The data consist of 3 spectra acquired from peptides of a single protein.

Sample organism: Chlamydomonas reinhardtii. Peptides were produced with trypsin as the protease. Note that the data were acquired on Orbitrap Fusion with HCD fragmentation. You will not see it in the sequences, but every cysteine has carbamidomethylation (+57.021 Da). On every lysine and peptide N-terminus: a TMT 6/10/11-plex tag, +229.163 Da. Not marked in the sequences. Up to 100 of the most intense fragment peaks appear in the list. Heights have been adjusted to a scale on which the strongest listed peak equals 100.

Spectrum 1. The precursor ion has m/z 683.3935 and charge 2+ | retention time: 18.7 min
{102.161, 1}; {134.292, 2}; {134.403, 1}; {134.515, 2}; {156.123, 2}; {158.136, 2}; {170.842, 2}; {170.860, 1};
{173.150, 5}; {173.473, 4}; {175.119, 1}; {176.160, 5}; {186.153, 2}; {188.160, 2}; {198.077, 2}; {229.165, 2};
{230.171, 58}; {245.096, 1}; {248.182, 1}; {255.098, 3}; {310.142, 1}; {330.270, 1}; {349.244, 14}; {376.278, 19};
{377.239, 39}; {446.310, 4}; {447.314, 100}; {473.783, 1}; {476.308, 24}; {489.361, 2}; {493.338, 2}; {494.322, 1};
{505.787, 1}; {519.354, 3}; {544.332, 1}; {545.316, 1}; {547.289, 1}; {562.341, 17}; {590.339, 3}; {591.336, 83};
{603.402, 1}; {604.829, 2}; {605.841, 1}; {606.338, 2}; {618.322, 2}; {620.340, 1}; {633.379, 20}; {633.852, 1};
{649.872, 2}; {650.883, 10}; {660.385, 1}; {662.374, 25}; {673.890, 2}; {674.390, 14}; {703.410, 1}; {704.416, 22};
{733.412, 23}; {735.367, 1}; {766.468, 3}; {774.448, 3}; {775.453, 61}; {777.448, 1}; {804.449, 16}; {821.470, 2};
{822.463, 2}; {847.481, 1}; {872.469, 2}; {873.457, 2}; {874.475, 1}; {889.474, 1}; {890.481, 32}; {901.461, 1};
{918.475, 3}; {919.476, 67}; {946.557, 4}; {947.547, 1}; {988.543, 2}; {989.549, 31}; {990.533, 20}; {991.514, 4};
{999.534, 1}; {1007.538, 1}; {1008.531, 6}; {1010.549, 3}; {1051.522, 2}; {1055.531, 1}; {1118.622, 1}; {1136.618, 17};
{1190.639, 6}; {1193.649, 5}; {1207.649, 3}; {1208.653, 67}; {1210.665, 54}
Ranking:
#1 FVDAAADAK, 99%
Fragment annotation: y2 447.314, b3 591.336, b7 919.476, y6 775.453, whole tag 230.171, b1 377.239, y7 890.481, y8 989.549, b4 662.374, b2 476.308, b5 733.412, y5 704.416, y4 633.379, y1 376.278, y3 562.341, b6 804.449, parent-H2O(2+) 674.390, a1 349.244, y7-NH3 873.457, y7-H2O 872.469, b7-H2O 901.461, y3-NH3 545.316, y3-H2O 544.332

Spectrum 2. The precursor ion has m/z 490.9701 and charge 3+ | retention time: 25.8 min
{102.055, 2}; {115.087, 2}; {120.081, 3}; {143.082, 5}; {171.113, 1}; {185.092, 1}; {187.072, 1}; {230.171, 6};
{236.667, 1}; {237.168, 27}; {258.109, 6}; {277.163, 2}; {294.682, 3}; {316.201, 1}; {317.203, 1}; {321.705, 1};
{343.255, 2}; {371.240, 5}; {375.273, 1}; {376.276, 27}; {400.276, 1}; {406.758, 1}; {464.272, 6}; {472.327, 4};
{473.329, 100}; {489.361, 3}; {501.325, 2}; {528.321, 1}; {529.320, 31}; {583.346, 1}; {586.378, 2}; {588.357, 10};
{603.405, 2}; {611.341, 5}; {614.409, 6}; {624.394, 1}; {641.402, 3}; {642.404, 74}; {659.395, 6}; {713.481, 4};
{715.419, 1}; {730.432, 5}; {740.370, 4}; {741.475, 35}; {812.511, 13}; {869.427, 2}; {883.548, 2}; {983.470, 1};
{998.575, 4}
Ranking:
#1 LGELVAADPK, 99%
Fragment annotation: y2 473.329, b4 642.404, b5 741.475, b3 529.320, y2(2+) 237.168, y1 376.276, b6 812.511, y3 588.357, whole tag 230.171, y4 659.395, a4 614.409, int(AAD) 258.109, y5 730.432, int(AA) 143.082, b8 998.575, a5 713.481, y3(2+) 294.682, int(AA-CO) 115.087, a3 501.325, b1 343.255, imm E 102.055, b7 883.548, int(GE) 187.072, b2 400.276, int(VA) 171.113, b4-H2O 624.394

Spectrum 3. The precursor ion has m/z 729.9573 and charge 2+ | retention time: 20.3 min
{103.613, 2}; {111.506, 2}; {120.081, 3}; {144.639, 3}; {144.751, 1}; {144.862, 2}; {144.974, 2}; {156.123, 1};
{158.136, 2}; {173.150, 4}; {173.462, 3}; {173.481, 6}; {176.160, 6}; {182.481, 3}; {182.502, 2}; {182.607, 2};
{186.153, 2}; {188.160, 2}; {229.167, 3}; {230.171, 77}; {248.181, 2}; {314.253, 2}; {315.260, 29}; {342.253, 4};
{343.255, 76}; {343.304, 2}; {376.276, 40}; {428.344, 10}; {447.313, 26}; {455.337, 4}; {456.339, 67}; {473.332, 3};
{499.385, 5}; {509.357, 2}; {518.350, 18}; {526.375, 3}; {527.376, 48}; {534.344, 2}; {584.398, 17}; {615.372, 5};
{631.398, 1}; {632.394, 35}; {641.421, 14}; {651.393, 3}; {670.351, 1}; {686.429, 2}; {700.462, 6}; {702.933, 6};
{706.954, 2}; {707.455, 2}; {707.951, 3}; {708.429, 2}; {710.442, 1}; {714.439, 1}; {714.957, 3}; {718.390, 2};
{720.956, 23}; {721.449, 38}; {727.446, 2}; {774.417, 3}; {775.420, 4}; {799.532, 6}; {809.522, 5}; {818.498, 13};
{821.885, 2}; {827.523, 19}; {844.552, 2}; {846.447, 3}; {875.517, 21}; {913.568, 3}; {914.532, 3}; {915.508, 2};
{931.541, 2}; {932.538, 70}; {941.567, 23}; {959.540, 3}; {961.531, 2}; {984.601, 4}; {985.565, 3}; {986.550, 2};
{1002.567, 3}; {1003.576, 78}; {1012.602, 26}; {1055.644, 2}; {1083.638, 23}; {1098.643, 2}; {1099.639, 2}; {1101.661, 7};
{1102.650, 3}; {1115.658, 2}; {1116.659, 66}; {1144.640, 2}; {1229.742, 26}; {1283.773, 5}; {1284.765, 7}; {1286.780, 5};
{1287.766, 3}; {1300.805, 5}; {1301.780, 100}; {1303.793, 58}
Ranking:
#1 LLAGGSVNAAK, 99%
Fragment annotation: y9 1003.576, whole tag 230.171, b1 343.255, y8 932.538, b2 456.339, y10 1116.659, b3 527.376, y1 376.276, parent-NH3(2+) 721.449, y4 632.394, a1 315.260, y2 447.313, b9 1012.602, parent-H2O(2+) 720.956, b8 941.567, b10 1083.638, y7 875.517, b7 827.523, y3 518.350, b4 584.398, b5 641.421, y6 818.498, a2 428.344, a3 499.385, y4-NH3 615.372, a9 984.601, y8-H2O 914.532, a8 913.568, y9-H2O 985.565, y9-NH3 986.550, y8-NH3 915.508, y10-NH3 1099.639, a10 1055.644, y10-H2O 1098.643, y5-NH3 714.439, b6-H2O 710.442

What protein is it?
protein disulfide-isomerase (CHLRE_01g033550v5, A8HQT1).

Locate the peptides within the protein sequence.
LGELVAADPK (74-83), FVDAAADAK (166-174), LLAGGSVNAAK (224-234).

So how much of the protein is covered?
12% coverage, from 30 of 254 residues.